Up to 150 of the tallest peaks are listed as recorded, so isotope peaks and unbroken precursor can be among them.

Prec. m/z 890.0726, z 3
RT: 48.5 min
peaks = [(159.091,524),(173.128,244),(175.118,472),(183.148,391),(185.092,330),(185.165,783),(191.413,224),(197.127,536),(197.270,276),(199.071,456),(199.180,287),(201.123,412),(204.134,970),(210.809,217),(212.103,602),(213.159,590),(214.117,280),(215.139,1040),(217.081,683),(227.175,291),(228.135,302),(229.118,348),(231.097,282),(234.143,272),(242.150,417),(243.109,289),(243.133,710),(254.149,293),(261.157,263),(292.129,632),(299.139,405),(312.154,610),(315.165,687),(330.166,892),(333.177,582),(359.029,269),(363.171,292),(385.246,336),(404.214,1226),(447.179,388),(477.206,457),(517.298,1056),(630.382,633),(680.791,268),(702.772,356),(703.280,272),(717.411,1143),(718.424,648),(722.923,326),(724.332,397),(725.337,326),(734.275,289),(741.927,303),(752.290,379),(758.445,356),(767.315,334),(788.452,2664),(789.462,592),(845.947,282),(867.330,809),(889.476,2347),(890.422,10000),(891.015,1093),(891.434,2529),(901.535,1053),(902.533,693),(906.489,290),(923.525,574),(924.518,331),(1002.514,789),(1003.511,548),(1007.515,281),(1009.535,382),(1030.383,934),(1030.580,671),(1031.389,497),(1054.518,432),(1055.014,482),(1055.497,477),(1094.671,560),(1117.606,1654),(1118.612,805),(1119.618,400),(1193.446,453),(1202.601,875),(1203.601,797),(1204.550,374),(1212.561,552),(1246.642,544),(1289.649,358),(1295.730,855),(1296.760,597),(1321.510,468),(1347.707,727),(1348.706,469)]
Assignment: DTLM[Oxidation]M[Oxidation]GADYYQTESEIASLLAEGK
Probability correct: 0.99
Modified residues: oxidation on M4 and oxidation on M5
Error: +1.1 ppm
Bond coverage: 19 of 23
Precursor neutral mass: 2667.196 Da
Annotation: {"173.128": "internal SL-CO", "197.127": "internal TL-H2O", "199.071": "b2-H2O", "199.180": "internal LL-CO", "201.123": "internal SL", "204.134": "y2", "215.139": "internal TL", "217.081": "b2", "227.175": "internal LL", "231.097": "internal TE", "243.133": "internal EI", "292.129": "internal YQ", "312.154": "b3-H2O", "315.165": "y3-H2O", "330.166": "b3", "333.177": "y3", "385.246": "internal IASL", "404.214": "y4", "477.206": "b4", "517.298": "y5", "630.382": "y6", "717.411": "y7", "734.275": "b7-H2O", "752.290": "b7", "788.452": "y8", "789.462": "y8 isotope", "867.330": "b8", "901.535": "y9", "902.533": "y9 isotope", "1030.383": "b9", "1030.580": "y10", "1031.389": "b9 isotope", "1117.606": "y11", "1118.612": "y11 isotope", "1119.618": "y11 2nd isotope", "1193.446": "b10", "1246.642": "y12", "1321.510": "b11", "1347.707": "y13", "1348.706": "y13 isotope"}

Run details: The material is from Nicotiana benthamiana. Sample details: material: leaf; treatment: biotin labelling; time: 30 min; extract: streptavidin enrichment of biotinylated proteins. Proteins were subjected to digestion with trypsin. Spectra were acquired by HCD fragmentation; the instrument was Q Exactive.